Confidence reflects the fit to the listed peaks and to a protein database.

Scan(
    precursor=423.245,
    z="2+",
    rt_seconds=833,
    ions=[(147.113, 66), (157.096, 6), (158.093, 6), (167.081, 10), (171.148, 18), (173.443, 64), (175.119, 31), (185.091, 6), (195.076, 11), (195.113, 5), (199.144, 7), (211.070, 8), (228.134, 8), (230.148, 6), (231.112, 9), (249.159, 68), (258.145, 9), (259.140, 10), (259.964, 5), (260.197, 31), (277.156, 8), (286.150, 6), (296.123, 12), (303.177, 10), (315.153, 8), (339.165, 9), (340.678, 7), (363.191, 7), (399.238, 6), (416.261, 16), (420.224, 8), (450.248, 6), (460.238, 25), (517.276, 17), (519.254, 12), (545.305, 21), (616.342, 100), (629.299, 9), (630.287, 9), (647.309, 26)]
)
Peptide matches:
* TKAELQR: favoured
* TKAEIQR: outside chance
These differ only by I and L, which have the same mass.
What each peak is, assuming the first:
| m/z | ion |
|---|---|
| 616.342 | y(5) |
| 175.119 | y(1) |
| 545.305 | y(4) |
| 416.261 | y(3) |
| 303.177 | y(2) |
| 158.093 | y(1)-NH3 |
| 230.148 | b(2) |
| 399.238 | y(3)-NH3 |
| 286.150 | y(2)-NH3 |

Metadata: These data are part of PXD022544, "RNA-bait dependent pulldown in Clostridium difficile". Species sampled: Clostridioides difficile 630. Recorded for this sample: strain: 630; material: cell lysate; extract: RNA-bait pull-down eluate (streptavidin beads). Cleaved with trypsin. Recorded with HCD fragmentation (instrument: Orbitrap Fusion).